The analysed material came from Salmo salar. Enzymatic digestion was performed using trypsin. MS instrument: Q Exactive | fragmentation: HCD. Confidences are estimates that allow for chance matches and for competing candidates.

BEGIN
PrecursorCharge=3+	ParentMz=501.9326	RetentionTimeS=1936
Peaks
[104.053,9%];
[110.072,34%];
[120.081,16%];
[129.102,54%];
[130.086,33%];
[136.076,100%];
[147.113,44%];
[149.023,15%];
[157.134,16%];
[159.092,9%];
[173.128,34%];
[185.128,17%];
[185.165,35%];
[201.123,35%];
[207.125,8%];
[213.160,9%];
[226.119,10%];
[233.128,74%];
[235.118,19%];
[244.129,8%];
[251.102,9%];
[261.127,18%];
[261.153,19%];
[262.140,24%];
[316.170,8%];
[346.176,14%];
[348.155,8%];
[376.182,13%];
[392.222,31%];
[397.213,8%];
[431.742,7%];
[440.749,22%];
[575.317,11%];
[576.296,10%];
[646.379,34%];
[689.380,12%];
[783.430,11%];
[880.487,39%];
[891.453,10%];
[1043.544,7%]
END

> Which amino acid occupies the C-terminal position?
K, lysine.

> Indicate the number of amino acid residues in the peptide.
A total of 13 residues.

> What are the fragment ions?
147.113 (y1+ +K), 262.140 (y2+ +D), 646.379 (y6+), 783.430 (y7+ +H), 392.222 (y7++), 880.487 (y8+ +P), 440.749 (y8++), 1043.544 (y9+ +Y), 261.127 (b2+ +PY), 348.155 (b3+ +S), 129.102 (y1-H2O+), 130.086 (y1-NH3+), 244.129 (y2-H2O+), 431.742 (y8-H2O++), 233.128 (a2+), 173.128 (int. SI-CO), 201.123 (int. SI), 207.125 (int. PH-CO), 235.118 (int. PH), 251.102 (int. YS), 110.072 (H immonium), 136.076 (Y immonium)

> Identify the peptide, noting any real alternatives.
PYSIYPHGLTIDK (confident, 99%)

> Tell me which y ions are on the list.
y1, y2, y6, y7, y8 and y9.

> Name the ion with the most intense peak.
m/z 136.076 is identified as Y immonium, representing the immonium ion of tyrosine.